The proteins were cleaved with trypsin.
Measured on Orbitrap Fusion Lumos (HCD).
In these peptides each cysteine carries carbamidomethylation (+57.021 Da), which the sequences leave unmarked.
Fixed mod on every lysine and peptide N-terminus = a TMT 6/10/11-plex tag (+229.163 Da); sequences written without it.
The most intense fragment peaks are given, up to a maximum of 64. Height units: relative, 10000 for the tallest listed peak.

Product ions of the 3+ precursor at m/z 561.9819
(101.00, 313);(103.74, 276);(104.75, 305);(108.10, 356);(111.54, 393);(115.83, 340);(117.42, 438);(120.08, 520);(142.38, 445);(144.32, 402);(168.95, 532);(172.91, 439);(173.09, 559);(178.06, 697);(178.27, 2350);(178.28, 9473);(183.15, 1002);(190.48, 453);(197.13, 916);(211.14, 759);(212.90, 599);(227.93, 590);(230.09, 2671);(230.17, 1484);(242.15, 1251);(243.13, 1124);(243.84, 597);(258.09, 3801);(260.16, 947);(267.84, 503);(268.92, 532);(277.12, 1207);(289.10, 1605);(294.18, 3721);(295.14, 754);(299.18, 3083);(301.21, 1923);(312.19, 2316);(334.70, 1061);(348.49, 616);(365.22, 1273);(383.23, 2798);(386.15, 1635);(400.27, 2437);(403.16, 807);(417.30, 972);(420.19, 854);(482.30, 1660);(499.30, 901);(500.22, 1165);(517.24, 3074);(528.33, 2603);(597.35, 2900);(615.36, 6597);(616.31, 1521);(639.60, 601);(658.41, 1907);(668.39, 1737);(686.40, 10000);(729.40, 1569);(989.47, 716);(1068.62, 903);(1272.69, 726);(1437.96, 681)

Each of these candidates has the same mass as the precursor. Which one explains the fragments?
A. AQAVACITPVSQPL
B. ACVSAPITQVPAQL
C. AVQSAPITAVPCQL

Answer: C, AVQSAPITAVPCQL. Count the b and y ions that match: 1 for A, 2 for B and 10 for C.

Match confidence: 99%
Fragment matches:
230.17: intact tag
242.15: y2-H2O
243.13: y2-NH3
260.16: y2
294.18: int PIT-H2O
301.21: b1
312.19: int PIT
383.23: int APIT
386.15: int PCQ
400.27: b2
403.16: y3-NH3
420.19: y3
482.30: int PITAV
500.22: y4-NH3
517.24: y4
528.33: b3
597.35: b4-H2O
615.36: b4
616.31: y5
658.41: a5
668.39: b5-H2O
686.40: b5
1068.62: b9